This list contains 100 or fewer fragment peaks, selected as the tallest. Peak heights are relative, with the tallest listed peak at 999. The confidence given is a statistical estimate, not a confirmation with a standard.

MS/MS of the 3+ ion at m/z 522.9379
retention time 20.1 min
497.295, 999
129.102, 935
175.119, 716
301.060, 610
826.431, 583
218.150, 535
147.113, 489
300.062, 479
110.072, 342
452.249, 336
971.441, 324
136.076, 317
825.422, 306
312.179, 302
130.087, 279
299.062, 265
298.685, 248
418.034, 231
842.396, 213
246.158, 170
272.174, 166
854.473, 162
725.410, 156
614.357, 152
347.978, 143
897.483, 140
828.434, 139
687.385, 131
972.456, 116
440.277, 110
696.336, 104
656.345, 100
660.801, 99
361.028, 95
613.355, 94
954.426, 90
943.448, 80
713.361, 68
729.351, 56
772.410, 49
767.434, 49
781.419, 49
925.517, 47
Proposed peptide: QLREEGEEVGKHR (99%)
Precursor mass error: +0.5 ppm | Intensity explained: 35% | Bonds covered: 8 of 12 | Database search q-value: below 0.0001 | Protein: Coiled-coil domain-containing protein 12 (Ccdc12, Q8R344) | Species: Mus musculus | Observed mass: 1565.792 Da | Order not shown by the fragments: Q1-E5
Peak assignments: [(110.072, "Imm-H"), (175.119, "y1"), (298.685, "y5²⁺"), (312.179, "y2"), (440.277, "y3"), (497.295, "y4"), (656.345, "b5"), (696.336, "b6-NH3"), (713.361, "b6"), (725.410, "y6"), (842.396, "b7"), (943.448, "a8"), (954.426, "b8-NH3"), (971.441, "b8")]

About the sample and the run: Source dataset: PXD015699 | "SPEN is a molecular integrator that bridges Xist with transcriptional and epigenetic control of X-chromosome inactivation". The sample was prepared from Mus musculus. Experimental condition: material: nuclear extract; extract: GFP-trap immunoprecipitate. Proteolysis was carried out with trypsin. Spectra were acquired by HCD fragmentation; the instrument was Q Exactive HF-X.